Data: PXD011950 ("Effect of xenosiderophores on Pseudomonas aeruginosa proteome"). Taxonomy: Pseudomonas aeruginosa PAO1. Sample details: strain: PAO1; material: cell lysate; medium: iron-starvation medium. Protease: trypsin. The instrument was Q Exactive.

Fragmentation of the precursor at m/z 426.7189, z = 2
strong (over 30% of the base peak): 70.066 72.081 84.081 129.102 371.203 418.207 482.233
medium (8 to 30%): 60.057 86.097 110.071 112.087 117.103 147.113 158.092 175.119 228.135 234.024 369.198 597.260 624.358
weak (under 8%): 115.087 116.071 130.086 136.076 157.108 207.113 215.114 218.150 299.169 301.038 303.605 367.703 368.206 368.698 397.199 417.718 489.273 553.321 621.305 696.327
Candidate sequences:
1. RVDYSGR [firm, 99%]
Modified residues: none; Elemental formula: C35H57N13O12; Precursor error: -2.0 ppm; Matched intensity: 52%; Cleavages seen: 5 of 6; Protein: DNA-directed RNA polymerase subunit beta' (rpoC, Q9HWC9); Residues: 346-352; Taxon: Pseudomonas aeruginosa; Order not fixed by the main ion series: Y4-S5
Peak labels: precursor-17^2 418.207, imm V 72.081, b_3 371.203, y_4 482.233, y_1 175.119, imm R-17 112.087, y_1-17 158.092, y_5 597.260, precursor-18^2 417.718, y_6 696.327, b_5 621.305, y_2-17 215.114, y_1-18 157.108, imm Y 136.076